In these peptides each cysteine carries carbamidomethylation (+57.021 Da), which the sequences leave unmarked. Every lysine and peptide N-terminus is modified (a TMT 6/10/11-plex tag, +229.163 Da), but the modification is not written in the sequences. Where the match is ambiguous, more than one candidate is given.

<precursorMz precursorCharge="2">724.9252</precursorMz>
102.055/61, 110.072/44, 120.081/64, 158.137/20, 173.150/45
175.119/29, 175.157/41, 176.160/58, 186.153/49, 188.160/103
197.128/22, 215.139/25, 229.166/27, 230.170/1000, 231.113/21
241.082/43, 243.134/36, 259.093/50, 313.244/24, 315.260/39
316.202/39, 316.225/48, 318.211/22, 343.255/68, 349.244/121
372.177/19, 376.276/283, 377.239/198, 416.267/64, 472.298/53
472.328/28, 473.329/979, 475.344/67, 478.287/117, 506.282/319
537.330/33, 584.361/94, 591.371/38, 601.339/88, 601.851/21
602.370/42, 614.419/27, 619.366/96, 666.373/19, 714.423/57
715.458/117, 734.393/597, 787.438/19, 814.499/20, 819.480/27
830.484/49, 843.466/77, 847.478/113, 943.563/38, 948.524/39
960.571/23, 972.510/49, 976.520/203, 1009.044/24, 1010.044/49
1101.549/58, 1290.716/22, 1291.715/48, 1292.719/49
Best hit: FELDIEPK
Posterior probability: 99%
Could also be: none found
Calculated mass: 1447.8328 Da
Mass error: +2.1 ppm
Bond coverage: 7 of 7
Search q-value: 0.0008
Observed mass: 1447.836 Da
Peak annotations: 102.055 [imm E], 120.081 [imm F], 215.139 [internal-EL-CO], 230.170 [intact tag], 243.134 [internal-EL], 349.244 [a(1)], 376.276 [y(1)], 377.239 [b(1)], 473.329 [y(2)], 478.287 [a(2)], 506.282 [b(2)], 584.361 [y(3)-H2O], 591.371 [a(3)], 602.370 [y(3)], 619.366 [b(3)], 715.458 [y(4)], 734.393 [b(4)], 819.480 [a(5)], 830.484 [y(5)], 847.478 [b(5)], 943.563 [y(6)], 948.524 [a(6)], 976.520 [b(6)]

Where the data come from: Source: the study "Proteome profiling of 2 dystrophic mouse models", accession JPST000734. The sample comes from Mus musculus. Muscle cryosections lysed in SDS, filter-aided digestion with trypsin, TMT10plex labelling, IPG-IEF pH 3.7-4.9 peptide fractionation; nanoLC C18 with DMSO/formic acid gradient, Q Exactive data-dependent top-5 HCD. Recorded for this sample: strain: C57BL/6 background; material: tibialis anterior muscle; health: mixed: healthy and Duchenne muscular dystrophy models; multiplexed genotypes: wild type, mdx, mdx52 (3 mice each); fraction: IEF fraction 28. Protein digestion was performed with trypsin. Instrument and fragmentation method: Q Exactive, HCD.